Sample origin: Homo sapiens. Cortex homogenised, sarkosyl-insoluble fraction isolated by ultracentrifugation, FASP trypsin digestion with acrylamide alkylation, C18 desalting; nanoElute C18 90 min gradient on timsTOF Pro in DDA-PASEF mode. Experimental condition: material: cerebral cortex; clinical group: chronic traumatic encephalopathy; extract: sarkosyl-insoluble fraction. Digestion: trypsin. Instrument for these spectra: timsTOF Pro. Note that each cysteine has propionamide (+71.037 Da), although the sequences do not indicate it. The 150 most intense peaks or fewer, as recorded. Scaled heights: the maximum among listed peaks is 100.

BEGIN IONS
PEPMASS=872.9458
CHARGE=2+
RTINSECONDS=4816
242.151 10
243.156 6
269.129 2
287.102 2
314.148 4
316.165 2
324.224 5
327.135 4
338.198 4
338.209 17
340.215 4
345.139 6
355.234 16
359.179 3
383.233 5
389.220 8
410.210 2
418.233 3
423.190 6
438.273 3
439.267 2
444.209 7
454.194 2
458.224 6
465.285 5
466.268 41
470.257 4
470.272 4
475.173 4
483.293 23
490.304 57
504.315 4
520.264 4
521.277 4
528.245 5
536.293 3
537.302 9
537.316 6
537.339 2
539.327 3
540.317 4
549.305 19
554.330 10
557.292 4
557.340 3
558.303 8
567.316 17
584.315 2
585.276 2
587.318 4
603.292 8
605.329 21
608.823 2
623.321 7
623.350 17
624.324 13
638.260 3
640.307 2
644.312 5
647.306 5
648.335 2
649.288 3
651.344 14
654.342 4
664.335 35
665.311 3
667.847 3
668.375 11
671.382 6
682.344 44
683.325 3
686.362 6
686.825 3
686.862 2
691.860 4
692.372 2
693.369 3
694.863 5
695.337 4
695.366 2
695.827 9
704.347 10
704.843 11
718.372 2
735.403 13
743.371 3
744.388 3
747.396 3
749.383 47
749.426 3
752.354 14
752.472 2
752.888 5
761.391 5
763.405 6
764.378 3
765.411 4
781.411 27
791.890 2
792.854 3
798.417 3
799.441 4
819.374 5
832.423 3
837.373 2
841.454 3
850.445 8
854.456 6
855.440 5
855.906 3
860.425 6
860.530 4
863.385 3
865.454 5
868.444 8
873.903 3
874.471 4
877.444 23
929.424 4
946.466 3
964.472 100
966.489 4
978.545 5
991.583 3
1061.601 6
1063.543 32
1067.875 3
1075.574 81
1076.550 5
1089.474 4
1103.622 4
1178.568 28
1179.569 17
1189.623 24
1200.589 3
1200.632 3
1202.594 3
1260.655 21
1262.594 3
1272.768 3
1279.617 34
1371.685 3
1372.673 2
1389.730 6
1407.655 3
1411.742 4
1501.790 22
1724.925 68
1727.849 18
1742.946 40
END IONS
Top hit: [-17.0265]-QLLQTDVSQGSDPFVK
ID confidence: very high, 99%
Calculated monoisotopic mass: 1743.8679 Da
Precursor mass error: +5.2 ppm
Bonds covered: 10 of 15
Protein's organism: Homo sapiens
Observed mass: 1743.877 Da
Fragment annotation: {"242.151": "internal LQ", "338.209": "b3", "345.139": "internal QTD", "355.234": "internal LLQ", "438.273": "a4", "444.209": "internal QTDV", "458.224": "internal LQTD", "466.268": "b4", "490.304": "y4", "549.305": "b5-H2O", "567.316": "b5", "587.318": "y5-H2O", "605.329": "y5", "640.307": "y12 2+", "664.335": "b6-H2O", "665.311": "b6-NH3", "682.344": "b6", "692.372": "y6", "695.337": "y13-H2O 2+", "695.827": "y13-NH3 2+", "704.347": "y13 2+", "704.843": "y13 2+ iso1", "749.383": "y7", "763.405": "b7-H2O", "764.378": "b7-NH3", "781.411": "b7", "850.445": "b8-H2O", "860.425": "y8-NH3", "868.444": "b8", "877.444": "y8", "946.466": "y9-H2O", "964.472": "y9", "1063.543": "y10", "1178.568": "y11", "1179.569": "y11 iso1", "1262.594": "y12-NH3", "1279.617": "y12"}